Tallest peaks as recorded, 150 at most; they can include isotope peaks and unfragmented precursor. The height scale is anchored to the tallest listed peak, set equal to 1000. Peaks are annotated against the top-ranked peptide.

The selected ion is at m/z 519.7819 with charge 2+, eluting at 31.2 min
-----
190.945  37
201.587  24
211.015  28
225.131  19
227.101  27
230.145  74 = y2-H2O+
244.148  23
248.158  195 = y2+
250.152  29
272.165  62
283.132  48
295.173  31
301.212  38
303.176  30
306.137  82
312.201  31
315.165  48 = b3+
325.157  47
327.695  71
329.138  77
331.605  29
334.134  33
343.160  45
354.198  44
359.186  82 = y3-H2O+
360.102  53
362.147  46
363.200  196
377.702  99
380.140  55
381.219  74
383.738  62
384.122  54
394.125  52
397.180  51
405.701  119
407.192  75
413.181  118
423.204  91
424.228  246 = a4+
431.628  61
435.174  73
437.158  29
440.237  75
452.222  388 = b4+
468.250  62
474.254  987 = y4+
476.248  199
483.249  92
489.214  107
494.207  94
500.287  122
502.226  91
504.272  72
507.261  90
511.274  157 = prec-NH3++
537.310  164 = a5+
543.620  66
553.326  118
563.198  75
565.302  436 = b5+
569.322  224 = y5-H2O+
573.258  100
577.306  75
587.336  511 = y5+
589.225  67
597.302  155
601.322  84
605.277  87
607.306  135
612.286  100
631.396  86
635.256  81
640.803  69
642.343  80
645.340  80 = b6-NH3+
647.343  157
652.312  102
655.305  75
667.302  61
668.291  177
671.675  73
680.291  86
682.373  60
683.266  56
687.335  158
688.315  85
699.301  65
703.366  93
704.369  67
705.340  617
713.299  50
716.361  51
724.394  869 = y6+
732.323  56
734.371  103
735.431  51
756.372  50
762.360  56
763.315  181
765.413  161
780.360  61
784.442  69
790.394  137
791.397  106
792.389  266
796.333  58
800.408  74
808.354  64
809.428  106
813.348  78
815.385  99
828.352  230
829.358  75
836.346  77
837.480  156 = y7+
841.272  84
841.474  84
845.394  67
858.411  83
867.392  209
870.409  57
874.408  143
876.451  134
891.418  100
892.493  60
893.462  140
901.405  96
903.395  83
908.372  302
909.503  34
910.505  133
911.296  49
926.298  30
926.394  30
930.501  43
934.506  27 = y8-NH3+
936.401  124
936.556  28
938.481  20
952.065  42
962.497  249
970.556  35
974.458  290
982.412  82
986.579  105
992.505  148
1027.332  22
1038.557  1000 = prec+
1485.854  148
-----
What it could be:
  SNLHLPETK	confident, 99%
Elemental formula: C45H75N13O15
Calculated mass: 1037.5506 Da
Precursor error: -1.3 ppm
Intensity explained: 32%
From protein: Beta/gamma crystallin domain-containing protein 1 (CRYBG1, Q9Y4K1)
Protein positions: 1347-1355
Taxon: Homo sapiens
Measured neutral mass: 1037.549 Da

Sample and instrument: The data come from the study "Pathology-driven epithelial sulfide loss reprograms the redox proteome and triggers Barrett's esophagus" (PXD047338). organism=Homo sapiens. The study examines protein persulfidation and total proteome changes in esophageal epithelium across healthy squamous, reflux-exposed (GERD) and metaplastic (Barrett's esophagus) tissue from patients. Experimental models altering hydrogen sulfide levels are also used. Conditions of this sample: material: esophageal biopsy. Digestion protease: trypsin. Recorded on timsTOF Pro 2.